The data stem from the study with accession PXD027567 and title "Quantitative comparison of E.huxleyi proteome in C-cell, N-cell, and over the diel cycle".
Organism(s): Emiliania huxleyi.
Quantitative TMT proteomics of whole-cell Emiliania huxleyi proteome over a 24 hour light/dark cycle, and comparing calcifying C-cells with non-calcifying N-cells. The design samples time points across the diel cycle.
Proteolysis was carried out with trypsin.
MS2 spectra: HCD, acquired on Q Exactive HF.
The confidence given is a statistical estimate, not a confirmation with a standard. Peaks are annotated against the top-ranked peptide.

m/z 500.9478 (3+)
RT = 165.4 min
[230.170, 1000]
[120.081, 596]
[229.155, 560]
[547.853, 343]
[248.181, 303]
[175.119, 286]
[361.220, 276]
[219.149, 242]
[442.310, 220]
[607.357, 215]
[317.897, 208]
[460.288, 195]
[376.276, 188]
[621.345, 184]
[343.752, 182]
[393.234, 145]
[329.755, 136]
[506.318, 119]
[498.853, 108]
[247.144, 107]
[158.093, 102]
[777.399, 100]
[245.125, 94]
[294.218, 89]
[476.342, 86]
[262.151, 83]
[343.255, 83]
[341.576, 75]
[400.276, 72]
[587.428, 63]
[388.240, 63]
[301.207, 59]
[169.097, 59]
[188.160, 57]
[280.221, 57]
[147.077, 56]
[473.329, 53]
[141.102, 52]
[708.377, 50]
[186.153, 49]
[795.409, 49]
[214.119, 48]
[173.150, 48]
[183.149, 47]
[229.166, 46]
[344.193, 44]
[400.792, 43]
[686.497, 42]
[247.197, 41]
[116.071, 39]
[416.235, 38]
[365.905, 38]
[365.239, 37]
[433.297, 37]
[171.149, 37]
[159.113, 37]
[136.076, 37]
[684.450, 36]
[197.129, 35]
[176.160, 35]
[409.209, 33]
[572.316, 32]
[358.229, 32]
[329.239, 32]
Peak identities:
* 175.119 = y1 +R
* 262.151 = y2 +S
* 361.220 = y3 +V
* 460.288 = y4 +V
* 607.357 = y5 +F
* 393.234 = b1 +(tmt)-Y
* 506.318 = b2 +L
* 621.345 = b3 +D
* 708.377 = b4 +S
* 795.409 = b5 +S
* 158.093 = y1-NH3
* 245.125 = y2-NH3
* 344.193 = y3-NH3
* 777.399 = b5-H2O
* 365.239 = a1
* 120.081 = Imm-F
* 136.076 = Imm-Y
* 230.170 = whole tag
Leading candidate: (tmt)-YLDSSVFVVSR
Confidence: 0.99
Theoretical neutral mass: 1499.8187 Da
Error: +1.9 ppm
Explained intensity: 45%
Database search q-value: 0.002
Organism: Emiliania huxleyi
Neutral mass: 1499.822 Da